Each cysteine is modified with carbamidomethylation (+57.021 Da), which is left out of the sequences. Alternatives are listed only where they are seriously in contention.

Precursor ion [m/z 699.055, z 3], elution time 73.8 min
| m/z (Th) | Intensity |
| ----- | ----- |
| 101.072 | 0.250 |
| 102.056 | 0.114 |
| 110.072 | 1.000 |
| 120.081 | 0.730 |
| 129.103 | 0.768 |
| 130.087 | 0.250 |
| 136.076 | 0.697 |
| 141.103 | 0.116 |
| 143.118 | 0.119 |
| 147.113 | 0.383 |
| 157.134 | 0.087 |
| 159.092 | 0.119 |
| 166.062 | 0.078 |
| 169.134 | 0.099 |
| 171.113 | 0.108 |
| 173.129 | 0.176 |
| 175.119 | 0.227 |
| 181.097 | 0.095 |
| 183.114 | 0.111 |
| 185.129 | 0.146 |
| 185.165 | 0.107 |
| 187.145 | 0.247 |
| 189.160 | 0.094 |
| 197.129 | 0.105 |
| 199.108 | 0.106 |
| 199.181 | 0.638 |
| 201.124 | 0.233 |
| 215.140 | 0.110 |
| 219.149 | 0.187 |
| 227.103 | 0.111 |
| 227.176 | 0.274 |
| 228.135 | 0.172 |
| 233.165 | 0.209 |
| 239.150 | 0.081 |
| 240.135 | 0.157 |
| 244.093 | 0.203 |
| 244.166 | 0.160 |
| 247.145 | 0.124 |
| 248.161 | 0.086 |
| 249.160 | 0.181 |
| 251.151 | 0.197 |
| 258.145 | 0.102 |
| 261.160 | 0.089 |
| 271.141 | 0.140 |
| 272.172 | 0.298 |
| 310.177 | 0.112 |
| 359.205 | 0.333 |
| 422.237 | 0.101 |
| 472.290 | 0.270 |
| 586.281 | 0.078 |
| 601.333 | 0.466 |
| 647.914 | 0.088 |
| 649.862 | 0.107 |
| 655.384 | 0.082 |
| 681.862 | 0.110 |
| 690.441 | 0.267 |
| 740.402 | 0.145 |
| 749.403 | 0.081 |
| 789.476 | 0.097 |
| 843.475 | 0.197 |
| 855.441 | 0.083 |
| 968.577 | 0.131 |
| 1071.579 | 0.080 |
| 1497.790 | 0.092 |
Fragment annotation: {"imm. Q": 101.072, "imm. E": 102.056, "y1+": 175.119, "a2+": 199.181, "b2+": 227.176, "y4-NH3++": 228.135, "y2+": 272.172, "y3+": 359.205, "y6++": 422.237, "y4+": 472.290, "y5+": 601.333, "y12-H2O++": 740.402, "y12++": 749.403, "y6+": 843.475, "y8+": 1071.579, "y12+": 1497.790}
Candidate: LLDQKPSLEDLK(+114.04)ELSPR, probability 99%
Mods: a diglycine remnant of ubiquitin on K12
Elemental formula: C91H155N25O31
Monoisotopic mass: 2094.1321 Da
Share of listed intensity explained: 29%
Backbone bonds with an ion: 9 of 16
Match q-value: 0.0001
Protein: Probable E3 ubiquitin-protein ligase HERC6 (HERC6, Q8IVU3)
Observed mass: 2094.143 Da
Order taken from the database: D3-K5, P6-E9, D10-L11

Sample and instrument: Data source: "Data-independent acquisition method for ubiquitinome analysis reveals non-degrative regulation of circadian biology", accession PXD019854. Sample from Homo sapiens. Sample details: strain: U2OS; material: cells; treatment: MG132 (proteasome inhibitor); dose: 10 µM; time: 4 h; medium: DMEM with 10% fetal bovine serum; extract: diGly (K-ε-GG) antibody enrichment; fraction: pool P1. Digested with trypsin. These are HCD spectra acquired on Q Exactive.